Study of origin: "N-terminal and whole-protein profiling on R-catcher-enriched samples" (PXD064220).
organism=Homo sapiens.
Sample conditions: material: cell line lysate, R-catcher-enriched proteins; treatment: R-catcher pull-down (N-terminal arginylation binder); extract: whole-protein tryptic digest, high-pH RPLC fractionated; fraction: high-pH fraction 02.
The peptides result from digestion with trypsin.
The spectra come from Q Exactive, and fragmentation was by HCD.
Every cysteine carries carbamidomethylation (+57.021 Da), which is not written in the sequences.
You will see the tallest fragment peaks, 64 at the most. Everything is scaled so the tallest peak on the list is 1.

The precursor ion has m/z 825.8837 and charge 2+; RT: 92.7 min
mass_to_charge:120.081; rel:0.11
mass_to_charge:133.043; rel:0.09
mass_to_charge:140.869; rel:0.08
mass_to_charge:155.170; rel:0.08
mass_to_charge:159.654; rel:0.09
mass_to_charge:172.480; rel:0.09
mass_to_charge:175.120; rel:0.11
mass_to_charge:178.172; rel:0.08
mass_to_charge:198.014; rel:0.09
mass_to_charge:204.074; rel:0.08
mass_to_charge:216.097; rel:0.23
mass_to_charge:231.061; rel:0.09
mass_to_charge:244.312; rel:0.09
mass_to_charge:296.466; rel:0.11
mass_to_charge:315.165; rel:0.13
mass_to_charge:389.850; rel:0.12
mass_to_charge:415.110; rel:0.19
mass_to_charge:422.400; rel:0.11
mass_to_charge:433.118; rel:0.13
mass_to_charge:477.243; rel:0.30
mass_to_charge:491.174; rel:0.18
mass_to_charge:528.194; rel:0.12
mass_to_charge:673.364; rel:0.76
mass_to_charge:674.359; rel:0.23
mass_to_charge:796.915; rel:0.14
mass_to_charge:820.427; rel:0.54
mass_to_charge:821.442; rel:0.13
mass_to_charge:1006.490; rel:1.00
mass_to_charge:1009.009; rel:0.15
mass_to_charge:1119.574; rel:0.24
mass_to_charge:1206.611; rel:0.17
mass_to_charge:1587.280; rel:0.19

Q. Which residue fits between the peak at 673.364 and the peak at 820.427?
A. A gap of 147.063 fits phenylalanine (F), residue mass 147.068.

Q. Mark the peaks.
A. 175.120 y1 +R; 477.243 y4 +TNS; 673.364 y6 +PV; 820.427 y7 +F; 1006.490 y9 +GE; 1119.574 y10 +L; 1206.611 y11 +S; 216.097 int. TN; 231.061 int. DD; 315.165 int. VTN; 433.118 int. DDDS; 120.081 F immonium

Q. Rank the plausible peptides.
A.
1. VDDDSLGEFPVTNSR [99%]

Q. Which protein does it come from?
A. Zinc finger protein ubi-d4 (DPF2, Q92785), residues 138 to 152.